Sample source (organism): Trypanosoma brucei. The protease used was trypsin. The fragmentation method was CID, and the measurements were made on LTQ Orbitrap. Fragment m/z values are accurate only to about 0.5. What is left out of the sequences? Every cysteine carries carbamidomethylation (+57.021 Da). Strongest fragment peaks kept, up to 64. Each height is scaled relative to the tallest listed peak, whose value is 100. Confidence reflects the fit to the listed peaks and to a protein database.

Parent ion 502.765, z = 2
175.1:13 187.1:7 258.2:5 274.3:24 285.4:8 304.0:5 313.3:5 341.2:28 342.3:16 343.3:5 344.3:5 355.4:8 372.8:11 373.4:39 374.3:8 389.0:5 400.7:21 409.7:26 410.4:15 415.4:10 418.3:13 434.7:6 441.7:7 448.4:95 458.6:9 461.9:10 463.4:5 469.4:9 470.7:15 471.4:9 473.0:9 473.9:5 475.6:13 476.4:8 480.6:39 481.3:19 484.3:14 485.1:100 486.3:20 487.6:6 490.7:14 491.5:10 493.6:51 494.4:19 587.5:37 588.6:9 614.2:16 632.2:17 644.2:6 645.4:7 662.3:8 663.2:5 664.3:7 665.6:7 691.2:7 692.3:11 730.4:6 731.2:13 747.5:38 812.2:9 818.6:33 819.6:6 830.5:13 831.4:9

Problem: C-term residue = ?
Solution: That is arginine (R).

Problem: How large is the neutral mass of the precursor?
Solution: It is 1003.515 Da, since (m/z − 1.00728) × 2 gives that value.

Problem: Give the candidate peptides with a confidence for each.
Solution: GEACTIVVR (99%)

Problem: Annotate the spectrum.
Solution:
175.1	y1
187.1	b2
258.2	b3
274.3	y2
355.4	y3-H2O
373.4	y3
374.3	y3 isotope
418.3	b4
469.4	y4-NH3
486.3	y4
493.6	precursor-H2O++
587.5	y5
588.6	y5 isotope
730.4	y6-NH3
747.5	y6
818.6	y7
819.6	y7 isotope
830.5	b8

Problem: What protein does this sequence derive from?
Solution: CCT-beta (Tb11.42.0003, Q386W9), residues 367 to 375.

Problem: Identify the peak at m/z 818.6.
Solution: m/z 818.6 is labelled y7, which refers to the last 7 residues (ACTIVVR), charge 1+.